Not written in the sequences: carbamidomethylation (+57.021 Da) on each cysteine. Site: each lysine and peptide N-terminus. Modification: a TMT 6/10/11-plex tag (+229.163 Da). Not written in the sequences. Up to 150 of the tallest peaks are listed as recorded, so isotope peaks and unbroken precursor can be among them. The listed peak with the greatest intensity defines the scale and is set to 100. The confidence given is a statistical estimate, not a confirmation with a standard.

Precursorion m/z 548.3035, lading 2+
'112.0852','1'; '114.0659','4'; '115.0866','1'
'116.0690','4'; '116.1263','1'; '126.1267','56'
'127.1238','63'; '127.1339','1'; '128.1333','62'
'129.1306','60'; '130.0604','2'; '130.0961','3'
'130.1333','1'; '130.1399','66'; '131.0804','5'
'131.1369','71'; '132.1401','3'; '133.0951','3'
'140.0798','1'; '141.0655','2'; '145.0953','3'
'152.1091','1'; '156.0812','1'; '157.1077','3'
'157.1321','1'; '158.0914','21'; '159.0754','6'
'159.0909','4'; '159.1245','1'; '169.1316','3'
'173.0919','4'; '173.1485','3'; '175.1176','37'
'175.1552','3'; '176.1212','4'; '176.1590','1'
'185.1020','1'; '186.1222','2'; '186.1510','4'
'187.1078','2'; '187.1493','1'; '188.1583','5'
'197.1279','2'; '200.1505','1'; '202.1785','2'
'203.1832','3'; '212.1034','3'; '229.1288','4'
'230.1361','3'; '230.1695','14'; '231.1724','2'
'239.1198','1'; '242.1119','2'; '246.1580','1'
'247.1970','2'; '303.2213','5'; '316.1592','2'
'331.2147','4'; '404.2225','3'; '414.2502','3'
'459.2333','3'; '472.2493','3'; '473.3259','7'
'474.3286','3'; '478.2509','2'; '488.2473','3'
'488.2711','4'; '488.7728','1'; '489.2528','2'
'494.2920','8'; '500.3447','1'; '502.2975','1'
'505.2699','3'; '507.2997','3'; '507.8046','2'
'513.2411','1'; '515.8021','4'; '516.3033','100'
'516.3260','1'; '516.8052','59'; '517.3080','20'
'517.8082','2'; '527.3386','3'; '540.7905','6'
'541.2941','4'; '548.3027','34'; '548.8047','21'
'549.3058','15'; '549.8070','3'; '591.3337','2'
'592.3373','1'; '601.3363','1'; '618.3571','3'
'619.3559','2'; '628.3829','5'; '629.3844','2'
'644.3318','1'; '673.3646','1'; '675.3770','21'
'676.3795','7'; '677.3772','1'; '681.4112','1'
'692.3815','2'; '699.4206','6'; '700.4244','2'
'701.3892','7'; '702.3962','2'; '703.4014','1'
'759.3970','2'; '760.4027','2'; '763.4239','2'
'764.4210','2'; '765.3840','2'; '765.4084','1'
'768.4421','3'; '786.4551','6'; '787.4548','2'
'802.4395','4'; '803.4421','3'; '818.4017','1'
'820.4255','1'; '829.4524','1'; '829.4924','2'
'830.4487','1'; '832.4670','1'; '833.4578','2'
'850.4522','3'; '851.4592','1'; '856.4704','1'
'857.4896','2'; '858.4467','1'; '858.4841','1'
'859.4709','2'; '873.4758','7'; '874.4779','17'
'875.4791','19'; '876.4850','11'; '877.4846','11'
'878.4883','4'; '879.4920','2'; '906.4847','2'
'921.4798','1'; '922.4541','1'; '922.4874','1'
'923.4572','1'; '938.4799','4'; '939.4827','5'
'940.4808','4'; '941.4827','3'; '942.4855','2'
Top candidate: TM(+15.99)ITASAR (0.99)
Molecular formula: C42[13C]4H83N12[15N]O15S | Mass error: -3.0 ppm | Share of listed intensity explained: 73% | Cleavages seen: 7 of 7 | Observed mass: 1094.592 Da | Order not shown by the fragments: none
Peak assignments:
mz,ion
112.0852,R-NH3 immonium
126.1267,reporter
127.1238,reporter
127.1339,reporter
128.1333,reporter
129.1306,reporter
130.1333,reporter
130.1399,reporter
131.1369,reporter
132.1401,reporter 13C
157.1077,y1-H2O
158.0914,y1-NH3
175.1176,y1
176.1212,y1 13C
229.1288,y2-NH3
230.1695,cleaved tag
231.1724,cleaved tag 13C
246.1580,y2
303.2213,a1
316.1592,y3-NH3
331.2147,b1
404.2225,y4
414.2502,b2-CH4SO
478.2509,b2
488.2473,y5-NH3
489.2528,y5-NH3 13C
505.2699,y5
516.3033,parent-CH4SO 2+
516.8052,parent-CH4SO 2+ 13C
517.3080,parent-CH4SO 2+ 13C2
517.8082,parent-CH4SO 2+ 13C3
527.3386,b3-CH4SO
548.3027,parent 2+
548.8047,parent 2+ 13C
549.3058,parent 2+ 13C2
549.8070,parent 2+ 13C3
591.3337,b3
592.3373,b3 13C
601.3363,y6-NH3
618.3571,y6
619.3559,y6 13C
628.3829,b4-CH4SO
629.3844,b4-CH4SO 13C
692.3815,b4
699.4206,b5-CH4SO
700.4244,b5-CH4SO 13C
701.3892,y7-CH4SO
702.3962,y7-CH4SO 13C
703.4014,y7-CH4SO 13C2
763.4239,b5
764.4210,b5 13C
765.3840,y7
786.4551,b6-CH4SO
787.4548,b6-CH4SO 13C
850.4522,b6
851.4592,b6 13C
857.4896,b7-CH4SO
921.4798,b7
922.4874,b7 13C

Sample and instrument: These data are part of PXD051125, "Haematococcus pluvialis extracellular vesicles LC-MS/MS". EVs isolated from culture medium; proteins extracted with an exosome protein kit, reduced with DTT, alkylated with iodoacetamide, trypsin digested, C18 desalted, TMT labelled, HPLC fractionated, LC-MS/MS, MaxQuant. Peptides were generated by digestion with trypsin.